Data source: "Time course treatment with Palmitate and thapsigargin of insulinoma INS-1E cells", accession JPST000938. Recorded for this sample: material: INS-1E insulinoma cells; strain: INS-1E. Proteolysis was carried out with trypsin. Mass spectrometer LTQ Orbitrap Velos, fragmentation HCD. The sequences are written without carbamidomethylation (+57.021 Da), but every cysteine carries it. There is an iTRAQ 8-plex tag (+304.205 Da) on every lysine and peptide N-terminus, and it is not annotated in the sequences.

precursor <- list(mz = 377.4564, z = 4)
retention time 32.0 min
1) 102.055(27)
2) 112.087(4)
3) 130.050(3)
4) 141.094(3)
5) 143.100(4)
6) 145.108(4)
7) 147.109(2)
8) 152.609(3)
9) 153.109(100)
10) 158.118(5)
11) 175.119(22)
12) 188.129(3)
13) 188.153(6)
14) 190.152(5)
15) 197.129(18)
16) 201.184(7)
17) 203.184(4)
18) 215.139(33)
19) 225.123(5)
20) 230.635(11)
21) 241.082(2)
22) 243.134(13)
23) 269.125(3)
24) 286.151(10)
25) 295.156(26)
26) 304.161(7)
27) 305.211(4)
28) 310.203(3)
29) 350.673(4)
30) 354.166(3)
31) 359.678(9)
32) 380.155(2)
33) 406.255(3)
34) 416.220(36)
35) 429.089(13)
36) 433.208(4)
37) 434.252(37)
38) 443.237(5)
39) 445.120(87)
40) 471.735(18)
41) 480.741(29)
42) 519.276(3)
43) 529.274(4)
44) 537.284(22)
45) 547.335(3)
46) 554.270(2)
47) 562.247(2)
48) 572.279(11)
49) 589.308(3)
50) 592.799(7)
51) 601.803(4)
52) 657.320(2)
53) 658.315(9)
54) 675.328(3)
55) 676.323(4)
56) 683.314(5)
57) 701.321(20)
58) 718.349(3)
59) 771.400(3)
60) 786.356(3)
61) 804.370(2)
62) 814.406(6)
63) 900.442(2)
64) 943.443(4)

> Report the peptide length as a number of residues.
9 residues.

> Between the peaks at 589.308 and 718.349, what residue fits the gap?
A gap of 129.041 fits glutamate (E), residue mass 129.043.

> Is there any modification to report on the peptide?
Nope.

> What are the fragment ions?
434.252,b1
416.220,y6++
215.139,int(LE-CO)
480.741,y7++
102.055,immonium E
295.156,y4++
175.119,y1
537.284,y8++
701.321,y5-NH3
471.735,y7-H2O++
243.134,int(LE)
230.635,y3++
572.279,y4-NH3
286.151,y2-H2O
359.678,y5++
304.161,y2
814.406,y6-NH3
443.237,y3-NH3
225.123,int(LE-H2O)
112.087,immonium R-NH3
943.443,y7-NH3
350.673,y5-H2O++
305.211,intact tag
547.335,b2
718.349,y5
589.308,y4

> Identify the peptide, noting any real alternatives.
- ELEIEERER, very high, 99%

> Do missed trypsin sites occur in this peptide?
1 (after R7).

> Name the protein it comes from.
Eukaryotic translation initiation factor 3 subunit A (Eif3a, Q1JU68, Rattus norvegicus), residues 862 to 870.

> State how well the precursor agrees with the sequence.
Theoretical m/z = 377.4571, thus error = -1.8 ppm.

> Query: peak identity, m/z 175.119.
m/z 175.119 = y1; the last residue (R), charge 1+.